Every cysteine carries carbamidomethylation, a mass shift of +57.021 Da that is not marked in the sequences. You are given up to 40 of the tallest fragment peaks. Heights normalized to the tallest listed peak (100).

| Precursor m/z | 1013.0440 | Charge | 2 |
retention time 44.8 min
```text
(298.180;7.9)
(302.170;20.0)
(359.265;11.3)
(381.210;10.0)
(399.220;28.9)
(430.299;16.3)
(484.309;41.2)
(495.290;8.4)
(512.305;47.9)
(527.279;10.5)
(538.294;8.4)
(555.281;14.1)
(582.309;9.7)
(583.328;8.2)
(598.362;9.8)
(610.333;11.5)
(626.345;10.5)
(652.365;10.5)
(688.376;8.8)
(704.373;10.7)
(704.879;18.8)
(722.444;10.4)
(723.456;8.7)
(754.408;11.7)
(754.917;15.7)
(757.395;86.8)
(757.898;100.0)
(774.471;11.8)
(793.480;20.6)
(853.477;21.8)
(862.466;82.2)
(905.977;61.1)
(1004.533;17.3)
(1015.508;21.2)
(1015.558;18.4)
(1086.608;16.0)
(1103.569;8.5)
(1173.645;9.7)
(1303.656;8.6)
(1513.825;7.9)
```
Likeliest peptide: TLSPIPLAEAASWDLEAIK
Conf.: probable, 90%
Other candidates: n/a
Calculated monoisotopic mass: 2024.0830 Da
Precursor mass error: -4.7 ppm
Bonds covered: 8 of 18
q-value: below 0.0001
Peak annotations:
ion	m/z
y6	688.376
y10	1103.569
y12 +AE	1303.656
y14(2+) +PL	757.395
y16(2+) +PI	862.466
y17(2+) +S	905.977
b3 +TLS	302.170
b4 +P	399.220
b5 +I	512.305
b7 +PL	722.444
b8 +A	793.480
y9-NH3	1015.508
b4-H2O	381.210
a5	484.309
precursor-NH3(2+)	1004.533
y14(2+) iso1	757.898
Further peaks fit a co-eluting peptide: VALQDVINPLTNEVMVQSGQQITEAIVK (3+, m/z 1013.21): y3 359.265, y4 430.299, b5 527.279, b6 626.345, b8 853.477, y10 1086.608, y11 1173.645

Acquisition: Sampled organism(s): Flavobacterium sp. F52. Sample details: strain: DSM2064 (UW101); material: whole cells; medium: minimal A medium with xyloglucan. enzyme=trypsin. Instrument for these spectra: Orbitrap Fusion.